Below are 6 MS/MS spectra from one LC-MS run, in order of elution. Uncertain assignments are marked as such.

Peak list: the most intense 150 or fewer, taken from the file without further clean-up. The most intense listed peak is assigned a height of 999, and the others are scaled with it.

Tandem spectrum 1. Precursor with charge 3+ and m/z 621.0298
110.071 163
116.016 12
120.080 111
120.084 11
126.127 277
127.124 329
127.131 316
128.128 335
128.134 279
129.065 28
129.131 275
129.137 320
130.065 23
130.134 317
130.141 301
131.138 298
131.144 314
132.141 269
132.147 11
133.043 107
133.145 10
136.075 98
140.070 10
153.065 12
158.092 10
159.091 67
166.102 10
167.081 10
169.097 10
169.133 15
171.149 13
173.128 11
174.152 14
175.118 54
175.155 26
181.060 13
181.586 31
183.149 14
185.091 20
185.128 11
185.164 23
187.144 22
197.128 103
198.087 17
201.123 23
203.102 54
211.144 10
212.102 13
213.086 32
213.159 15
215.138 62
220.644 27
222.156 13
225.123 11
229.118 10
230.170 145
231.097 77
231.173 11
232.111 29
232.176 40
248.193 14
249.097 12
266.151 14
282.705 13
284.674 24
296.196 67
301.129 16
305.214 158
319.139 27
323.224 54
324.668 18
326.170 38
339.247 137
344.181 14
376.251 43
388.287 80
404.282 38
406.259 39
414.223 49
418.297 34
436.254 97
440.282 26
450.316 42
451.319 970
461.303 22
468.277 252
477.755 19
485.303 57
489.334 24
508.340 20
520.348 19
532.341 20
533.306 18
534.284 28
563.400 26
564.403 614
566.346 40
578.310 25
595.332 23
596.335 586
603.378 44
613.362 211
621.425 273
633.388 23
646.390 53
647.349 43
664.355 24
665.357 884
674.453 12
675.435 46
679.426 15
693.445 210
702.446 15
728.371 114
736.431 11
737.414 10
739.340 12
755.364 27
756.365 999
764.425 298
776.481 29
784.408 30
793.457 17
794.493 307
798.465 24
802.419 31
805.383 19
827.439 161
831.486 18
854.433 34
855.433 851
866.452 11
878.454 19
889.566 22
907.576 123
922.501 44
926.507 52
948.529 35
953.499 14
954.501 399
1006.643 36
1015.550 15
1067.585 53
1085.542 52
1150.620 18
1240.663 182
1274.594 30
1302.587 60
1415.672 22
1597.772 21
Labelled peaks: b3 = 756.365 | y1 = 451.319 | b4 = 855.433 | y2 = 564.403 | b2 = 596.335 | b5 = 954.501 | tag reporter = 128.128 | tag reporter = 127.124 | tag reporter = 129.137 | tag reporter = 130.134 | tag reporter = 127.131 | tag reporter = 131.144 | y4 = 794.493 | tag reporter = 130.141 | tag reporter = 131.138 | tag reporter = 128.134 | tag reporter = 126.127 | tag reporter = 129.131 | tag reporter = 132.141 | b1 = 468.277 | y3 = 693.445 | a4 = 827.439 | cleaved tag = 305.214 | y5 = 907.576 | a3 = 728.371 | imm C(cam) = 133.043 | internal-LT-H2O = 197.128 | imm Y = 136.075 | internal-TE = 231.097 | internal-LT = 215.138 | internal-TE-CO = 203.102 | b6 = 1067.585 | a5 = 926.507 | y3-H2O = 675.435 | internal-LTE-H2O = 326.170 | y6 = 1006.643 | internal-TE-H2O = 213.086 | y4-H2O = 776.481 | a1 = 440.282 | internal-VL-CO = 185.164 | internal-LT-CO = 187.144 | y5-H2O = 889.566 | b7-H2O = 1150.620 | internal-VL = 213.159 | internal-LTE = 344.181 | y2++ = 282.705 | b3-NH3 = 739.340 | tag reporter = 132.147 | tag reporter = 133.145
Potential peptides:
1) [TMTpro]-YQC[Carbamidomethyl]VVLTEIK[TMTpro] | 99%

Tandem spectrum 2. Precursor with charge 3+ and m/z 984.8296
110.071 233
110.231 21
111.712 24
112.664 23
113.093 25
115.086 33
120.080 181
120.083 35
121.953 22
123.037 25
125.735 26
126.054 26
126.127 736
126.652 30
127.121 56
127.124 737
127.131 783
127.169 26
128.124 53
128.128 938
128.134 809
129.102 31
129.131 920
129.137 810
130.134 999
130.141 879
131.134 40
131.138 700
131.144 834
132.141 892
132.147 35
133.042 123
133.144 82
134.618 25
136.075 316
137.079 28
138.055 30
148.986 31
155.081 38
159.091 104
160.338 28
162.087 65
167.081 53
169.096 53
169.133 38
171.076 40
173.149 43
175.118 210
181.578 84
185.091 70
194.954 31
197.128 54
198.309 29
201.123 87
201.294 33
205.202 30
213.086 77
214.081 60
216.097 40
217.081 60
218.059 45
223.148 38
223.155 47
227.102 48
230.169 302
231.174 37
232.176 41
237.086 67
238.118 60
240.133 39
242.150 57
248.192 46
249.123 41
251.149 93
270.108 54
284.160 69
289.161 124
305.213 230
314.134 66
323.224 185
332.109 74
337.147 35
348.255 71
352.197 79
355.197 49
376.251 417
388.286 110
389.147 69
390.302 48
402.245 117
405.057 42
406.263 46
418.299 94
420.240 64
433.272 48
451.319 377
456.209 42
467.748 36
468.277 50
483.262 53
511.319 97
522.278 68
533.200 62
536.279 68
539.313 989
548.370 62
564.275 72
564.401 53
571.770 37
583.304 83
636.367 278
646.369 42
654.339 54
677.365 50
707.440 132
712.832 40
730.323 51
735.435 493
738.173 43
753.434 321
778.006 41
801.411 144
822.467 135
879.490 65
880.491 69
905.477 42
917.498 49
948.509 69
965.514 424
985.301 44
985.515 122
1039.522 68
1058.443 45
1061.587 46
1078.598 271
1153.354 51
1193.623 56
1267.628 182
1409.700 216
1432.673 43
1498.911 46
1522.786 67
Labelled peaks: tag reporter = 130.134 | b2 = 539.313 | tag reporter = 128.128 | tag reporter = 129.131 | tag reporter = 132.141 | tag reporter = 130.141 | tag reporter = 131.144 | tag reporter = 129.137 | tag reporter = 128.134 | tag reporter = 127.131 | tag reporter = 127.124 | tag reporter = 126.127 | tag reporter = 131.138 | b4 = 735.435 | y9 = 965.514 | b1 = 376.251 | y7 = 753.434 | imm Y = 136.075 | b3 = 636.367 | y10 = 1078.598 | imm H = 110.071 | cleaved tag = 305.213 | y13 = 1409.700 | y1 = 175.118 | b9 = 1267.628 | b5 = 822.467 | a4 = 707.440 | y3 = 289.161 | imm C(cam) = 133.042 | y4 = 402.245 | a2 = 511.319 | internal-IH = 251.149 | internal-LS = 201.123 | tag reporter = 133.144 | internal-TIH = 352.197 | internal-PD = 213.086 | internal-SED = 332.109 | internal-PDTIH = 564.275 | a1 = 348.255 | internal-PD-CO = 185.091 | b6 M+1 = 880.491 | internal-PVS = 284.160 | internal-C[Carbamidomethyl]LD = 389.147 | b7 = 1039.522 | y5-NH3 = 522.278 | y14 = 1522.786 | internal-PDT = 314.134 | b6 = 879.490 | internal-SE = 217.081 | tag reporter = 127.121 | y11 = 1193.623 | internal-PV = 197.128 | tag reporter = 128.124 | y9++ = 483.262 | internal-PDTIHI = 677.365 | internal-IH-CO = 223.155 | internal-GC[Carbamidomethyl] = 218.059 | tag reporter = 131.134 | internal-PV-CO = 169.133 | tag reporter = 132.147 | imm Y M+1 = 137.079
Potential peptides:
1) [TMTpro]-AYPVSGC[Carbamidomethyl]LDYLSEDLPDTIHIGGR | 99%

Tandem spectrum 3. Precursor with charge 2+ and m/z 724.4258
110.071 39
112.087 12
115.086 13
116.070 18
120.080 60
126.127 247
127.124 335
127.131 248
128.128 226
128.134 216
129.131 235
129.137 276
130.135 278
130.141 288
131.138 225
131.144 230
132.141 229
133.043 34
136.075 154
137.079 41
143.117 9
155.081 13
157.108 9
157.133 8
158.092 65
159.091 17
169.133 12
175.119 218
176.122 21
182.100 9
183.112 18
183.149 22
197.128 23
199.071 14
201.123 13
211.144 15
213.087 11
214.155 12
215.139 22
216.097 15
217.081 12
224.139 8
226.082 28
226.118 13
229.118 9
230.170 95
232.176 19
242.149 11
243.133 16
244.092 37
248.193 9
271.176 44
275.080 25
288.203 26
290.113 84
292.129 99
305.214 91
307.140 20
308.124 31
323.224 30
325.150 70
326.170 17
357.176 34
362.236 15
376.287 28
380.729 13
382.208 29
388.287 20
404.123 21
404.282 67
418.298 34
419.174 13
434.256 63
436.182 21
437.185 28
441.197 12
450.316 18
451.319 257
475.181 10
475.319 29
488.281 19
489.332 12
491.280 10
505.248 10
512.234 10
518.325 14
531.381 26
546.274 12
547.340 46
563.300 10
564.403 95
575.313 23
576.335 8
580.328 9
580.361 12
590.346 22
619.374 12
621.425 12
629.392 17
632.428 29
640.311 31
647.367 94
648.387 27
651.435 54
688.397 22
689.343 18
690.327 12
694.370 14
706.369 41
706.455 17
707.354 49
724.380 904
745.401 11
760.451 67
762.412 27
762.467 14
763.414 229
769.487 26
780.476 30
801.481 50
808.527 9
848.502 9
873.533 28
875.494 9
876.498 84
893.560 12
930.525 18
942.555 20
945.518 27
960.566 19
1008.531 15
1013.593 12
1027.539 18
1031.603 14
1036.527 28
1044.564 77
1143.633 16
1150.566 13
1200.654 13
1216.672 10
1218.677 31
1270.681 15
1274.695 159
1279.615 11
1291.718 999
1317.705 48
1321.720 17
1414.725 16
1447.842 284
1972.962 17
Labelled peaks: tag reporter = 127.124 | tag reporter = 130.141 | precursor = 1447.842 | tag reporter = 130.135 | tag reporter = 129.137 | tag reporter = 127.131 | tag reporter = 126.127 | tag reporter = 129.131 | tag reporter = 131.144 | tag reporter = 132.141 | tag reporter = 128.128 | tag reporter = 131.138 | y1 = 175.119 | tag reporter = 128.134 | b3 = 647.367 | cleaved tag = 305.214 | y9 = 1044.564 | b1 = 404.282 | b4 = 760.451 | y1-NH3 = 158.092 | y7 = 801.481 | a1 = 376.287 | b5 = 873.533 | y5 = 575.313 | y6 = 688.397 | y1 M+1 = 176.122 | b6-H2O = 942.555 | y4 = 488.281 | b6 = 960.566 | y8 = 930.525 | y9-NH3 = 1027.539 | b2 = 518.325 | b7 = 1031.603 | imm R-NH3 = 112.087 | b7-H2O = 1013.593 | a3 = 619.374 | y1-H2O = 157.108
Potential peptides:
1) [TMTpro]-VNEILSALER | 95%
2) [TMTpro]-VNEILSAELR | 5%

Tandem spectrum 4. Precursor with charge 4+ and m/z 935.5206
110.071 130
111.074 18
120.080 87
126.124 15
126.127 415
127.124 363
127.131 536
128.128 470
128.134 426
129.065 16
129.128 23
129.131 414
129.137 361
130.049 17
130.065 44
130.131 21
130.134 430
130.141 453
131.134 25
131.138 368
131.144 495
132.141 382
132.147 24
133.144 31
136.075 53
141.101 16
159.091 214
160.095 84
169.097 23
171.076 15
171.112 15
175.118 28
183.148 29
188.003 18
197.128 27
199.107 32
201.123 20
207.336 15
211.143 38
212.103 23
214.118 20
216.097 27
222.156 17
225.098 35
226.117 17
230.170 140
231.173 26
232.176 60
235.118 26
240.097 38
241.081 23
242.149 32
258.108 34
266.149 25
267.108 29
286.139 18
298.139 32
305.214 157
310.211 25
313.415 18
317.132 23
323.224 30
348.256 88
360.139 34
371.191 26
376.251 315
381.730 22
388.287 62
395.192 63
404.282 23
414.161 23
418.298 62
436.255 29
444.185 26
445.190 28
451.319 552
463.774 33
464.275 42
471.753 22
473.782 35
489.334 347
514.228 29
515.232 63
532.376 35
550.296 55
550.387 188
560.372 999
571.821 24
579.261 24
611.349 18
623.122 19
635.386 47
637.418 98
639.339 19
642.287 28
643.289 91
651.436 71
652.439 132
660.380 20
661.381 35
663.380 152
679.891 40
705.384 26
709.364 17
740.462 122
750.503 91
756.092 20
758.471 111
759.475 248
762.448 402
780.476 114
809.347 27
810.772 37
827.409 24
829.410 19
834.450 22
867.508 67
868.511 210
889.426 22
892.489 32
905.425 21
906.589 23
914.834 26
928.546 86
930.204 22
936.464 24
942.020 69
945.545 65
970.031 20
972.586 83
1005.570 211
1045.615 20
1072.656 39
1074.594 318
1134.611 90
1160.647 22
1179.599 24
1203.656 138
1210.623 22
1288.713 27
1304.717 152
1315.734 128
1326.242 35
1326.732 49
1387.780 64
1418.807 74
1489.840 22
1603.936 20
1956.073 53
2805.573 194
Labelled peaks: y1 = 451.319 | tag reporter = 127.131 | tag reporter = 131.144 | tag reporter = 128.128 | tag reporter = 130.141 | tag reporter = 130.134 | tag reporter = 128.134 | tag reporter = 126.127 | tag reporter = 129.131 | b4 = 762.448 | tag reporter = 132.141 | tag reporter = 131.138 | tag reporter = 127.124 | tag reporter = 129.137 | y2 = 550.387 | cleaved tag = 305.214 | b3 = 663.380 | y3 = 637.418 | y4 = 750.503 | b6 = 972.586 | b2 = 550.296 | a3 = 635.386 | y2-H2O = 532.376 | tag reporter = 133.144 | b1 = 436.255 | y3-H2O++ = 310.211 | tag reporter = 131.134 | tag reporter = 132.147 | tag reporter = 129.128 | y6 = 906.589 | tag reporter = 130.131 | tag reporter = 126.124
Potential peptides:
1) [TMTpro]-MNIVPIVNTNDAVVPPAEPNSDLQGVISVK[TMTpro] | 90%
Probable co-eluting peptide: [TMTpro]-ALAPTWEQLALGLEHSETVK[TMTpro] [z=3] - b2 = 489.334 | b3 = 560.372 | y3 = 651.436 | b5 = 758.471 | y4 = 780.476 | y5 = 867.508

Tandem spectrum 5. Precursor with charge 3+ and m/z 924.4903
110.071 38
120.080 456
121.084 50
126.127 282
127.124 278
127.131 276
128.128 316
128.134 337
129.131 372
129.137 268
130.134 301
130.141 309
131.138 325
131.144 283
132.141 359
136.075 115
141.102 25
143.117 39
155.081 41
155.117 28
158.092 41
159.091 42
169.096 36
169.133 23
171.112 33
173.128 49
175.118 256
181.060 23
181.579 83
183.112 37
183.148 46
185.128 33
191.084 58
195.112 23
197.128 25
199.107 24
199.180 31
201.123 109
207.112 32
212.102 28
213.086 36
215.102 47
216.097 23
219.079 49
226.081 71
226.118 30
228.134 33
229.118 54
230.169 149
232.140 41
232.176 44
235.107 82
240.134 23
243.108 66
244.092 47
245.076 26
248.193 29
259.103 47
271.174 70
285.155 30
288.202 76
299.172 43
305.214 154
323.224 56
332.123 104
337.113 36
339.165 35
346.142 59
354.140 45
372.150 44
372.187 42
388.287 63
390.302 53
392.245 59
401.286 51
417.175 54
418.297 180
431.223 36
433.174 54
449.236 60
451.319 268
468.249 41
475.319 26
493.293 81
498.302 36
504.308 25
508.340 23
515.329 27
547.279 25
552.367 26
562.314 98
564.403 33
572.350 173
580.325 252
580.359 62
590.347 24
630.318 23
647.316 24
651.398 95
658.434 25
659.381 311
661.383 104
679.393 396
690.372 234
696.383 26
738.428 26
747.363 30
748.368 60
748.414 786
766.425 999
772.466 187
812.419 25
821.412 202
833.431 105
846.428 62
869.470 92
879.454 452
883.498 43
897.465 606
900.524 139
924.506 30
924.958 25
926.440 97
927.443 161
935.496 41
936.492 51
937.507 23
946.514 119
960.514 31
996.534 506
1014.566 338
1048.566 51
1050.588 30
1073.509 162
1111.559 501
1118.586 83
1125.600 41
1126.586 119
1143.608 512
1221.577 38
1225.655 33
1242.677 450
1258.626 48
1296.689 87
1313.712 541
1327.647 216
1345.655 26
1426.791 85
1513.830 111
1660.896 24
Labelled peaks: b5 = 766.425 | b5-H2O = 748.414 | b6 = 897.465 | y12 = 1313.712 | y10 = 1143.608 | b7 = 996.534 | b8 = 1111.559 | imm F = 120.080 | b6-H2O = 879.454 | y11 = 1242.677 | b4 = 679.393 | tag reporter = 129.131 | tag reporter = 132.141 | y9 = 1014.566 | tag reporter = 128.134 | tag reporter = 131.138 | tag reporter = 128.128 | y6 = 659.381 | tag reporter = 130.141 | tag reporter = 130.134 | tag reporter = 131.144 | tag reporter = 126.127 | tag reporter = 127.124 | tag reporter = 127.131 | tag reporter = 129.137 | y1 = 175.118 | b3 = 580.325 | b10-H2O = 1327.647 | y7 = 772.466 | y5 = 572.350 | cleaved tag = 305.214 | y8 = 900.524 | y10-NH3 = 1126.586 | y14 = 1513.830 | internal-SI = 201.123 | b4-H2O = 661.383 | b3-H2O = 562.314 | a4 = 651.398 | a6 = 869.470 | y12-NH3 = 1296.689 | y13 = 1426.791 | internal-FS = 235.107 | b2 = 493.293 | y2 = 288.202 | internal-EN-H2O = 226.081 | y2-NH3 = 271.174 | internal-NQ = 243.108 | internal-MVD = 346.142 | b1 = 392.245 | internal-SM-CO = 191.084 | internal-VE = 229.118 | internal-SMVD = 433.174 | y3 = 401.286 | imm F M+1 = 121.084 | internal-SM = 219.079 | internal-SI-CO = 173.128 | b9 = 1258.626 | internal-VD = 215.102 | internal-EN = 244.092 | internal-SGN = 259.103 | internal-ENQ-H2O = 354.140 | internal-ENQ = 372.150 | y8-NH3 = 883.498 | internal-LSGN = 372.187 | y1-NH3 = 158.092 | y10-H2O = 1125.600 | internal-AV-CO = 143.117 | internal-SI-H2O = 183.112 | y4-NH3 = 498.302 | internal-IA = 185.128 | internal-NL = 228.134 | y11-NH3 = 1225.655 | internal-AV = 171.112 | internal-FS-CO = 207.112 | internal-GNL = 285.155 | y4 = 515.329 | a5 = 738.428 | b10 = 1345.655 | y15 = 1660.896 | internal-EN-CO = 216.097
Potential peptides:
1) [TMTpro]-STSVSMVDFSIAVENQLSGNLLR | 99%
Probable co-eluting peptide: [TMTpro]-QAADMILLDDNFASIVTGVEEGR [z=3] - y2 = 232.140 | b2 = 504.308 | b4 = 690.372 | y7 = 747.363 | b5 = 821.412 | y8 = 846.428

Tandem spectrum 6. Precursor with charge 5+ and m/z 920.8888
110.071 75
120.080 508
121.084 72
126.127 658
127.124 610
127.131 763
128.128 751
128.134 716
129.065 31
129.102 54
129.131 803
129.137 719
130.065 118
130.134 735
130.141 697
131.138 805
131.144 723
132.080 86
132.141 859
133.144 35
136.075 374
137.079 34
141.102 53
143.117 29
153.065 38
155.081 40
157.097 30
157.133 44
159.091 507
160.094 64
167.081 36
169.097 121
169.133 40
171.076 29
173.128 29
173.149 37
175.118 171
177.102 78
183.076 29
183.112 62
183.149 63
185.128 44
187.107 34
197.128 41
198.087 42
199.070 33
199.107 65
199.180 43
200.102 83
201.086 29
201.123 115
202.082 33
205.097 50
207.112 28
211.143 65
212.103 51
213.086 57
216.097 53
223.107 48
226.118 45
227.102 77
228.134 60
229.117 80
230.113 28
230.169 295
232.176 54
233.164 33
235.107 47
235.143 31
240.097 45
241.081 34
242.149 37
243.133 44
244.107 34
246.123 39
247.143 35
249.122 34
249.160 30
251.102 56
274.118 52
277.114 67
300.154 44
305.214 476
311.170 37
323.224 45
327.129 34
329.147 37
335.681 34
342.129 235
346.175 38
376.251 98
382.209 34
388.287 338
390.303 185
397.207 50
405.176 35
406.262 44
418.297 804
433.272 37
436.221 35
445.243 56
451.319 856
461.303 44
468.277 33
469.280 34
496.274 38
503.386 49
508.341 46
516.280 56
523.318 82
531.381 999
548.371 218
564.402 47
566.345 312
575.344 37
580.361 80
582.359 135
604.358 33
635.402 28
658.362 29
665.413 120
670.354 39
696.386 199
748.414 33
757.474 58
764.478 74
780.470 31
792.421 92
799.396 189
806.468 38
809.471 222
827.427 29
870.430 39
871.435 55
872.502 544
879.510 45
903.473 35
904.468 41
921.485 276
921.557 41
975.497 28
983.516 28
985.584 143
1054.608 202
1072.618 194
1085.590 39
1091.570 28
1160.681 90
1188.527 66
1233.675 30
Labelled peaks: b2 = 531.381 | tag reporter = 132.141 | y1 = 451.319 | tag reporter = 131.138 | b1 = 418.297 | tag reporter = 129.131 | tag reporter = 127.131 | tag reporter = 128.128 | tag reporter = 130.134 | tag reporter = 131.144 | tag reporter = 129.137 | tag reporter = 128.134 | tag reporter = 130.141 | tag reporter = 126.127 | tag reporter = 127.124 | b5 = 872.502 | imm F = 120.080 | imm W = 159.091 | cleaved tag = 305.214 | imm Y = 136.075 | y2 = 566.345 | internal-PED = 342.129 | b7-H2O = 1054.608 | b7 = 1072.618 | a1 = 390.303 | b6 = 985.584 | internal-PA = 169.097 | y3 = 665.413 | internal-IS = 201.123 | y8 = 1160.681 | internal-AQ = 200.102 | y7-H2O++ = 523.318 | internal-DI = 229.117 | internal-PE = 227.102 | y4 = 764.478 | imm F M+1 = 121.084 | internal-PE-CO = 199.107 | internal-IP = 211.143 | imm W M+1 = 160.094 | internal-IP-CO = 183.149 | internal-IS-H2O = 183.112 | b4 = 757.474 | internal-SY = 251.102 | internal-PA-CO = 141.102 | internal-SW = 274.118 | internal-PAID = 397.207 | a2 = 503.386 | internal-SY-CO = 223.107 | y5 = 879.510 | internal-AI-CO = 157.133 | internal-AID = 300.154 | internal-AI = 185.128 | internal-SW-CO = 246.123 | y14-H2O++ = 1085.590 | internal-PAIDV = 496.274 | tag reporter = 133.144 | internal-VF = 247.143 | internal-WG = 244.107 | imm Y M+1 = 137.079 | internal-GA = 129.065 | internal-IS-CO = 173.128
Potential peptides:
1) [TMTpro]-IIPEDISWGAQASYVFLSMEGDFM[Oxidation]K[TMTpro]PAIDVVDK[TMTpro] | 50%
2) [TMTpro]-IIPEDISWGAQASYVFLSM[Oxidation]EGDFMK[TMTpro]PAIDVVDK[TMTpro] | 35%

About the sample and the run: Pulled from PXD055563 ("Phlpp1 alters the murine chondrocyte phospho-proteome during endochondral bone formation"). This one is from Mus musculus. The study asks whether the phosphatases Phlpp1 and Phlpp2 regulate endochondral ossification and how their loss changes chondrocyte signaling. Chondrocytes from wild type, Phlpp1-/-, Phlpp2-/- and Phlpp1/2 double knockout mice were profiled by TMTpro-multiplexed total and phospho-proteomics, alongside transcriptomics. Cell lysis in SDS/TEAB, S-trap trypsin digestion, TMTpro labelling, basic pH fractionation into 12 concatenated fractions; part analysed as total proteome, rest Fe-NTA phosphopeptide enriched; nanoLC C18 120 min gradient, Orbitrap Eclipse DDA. Experimental condition: material: chondrocytes; extract: total protein (unenriched); fraction: 10. Proteolysis: trypsin.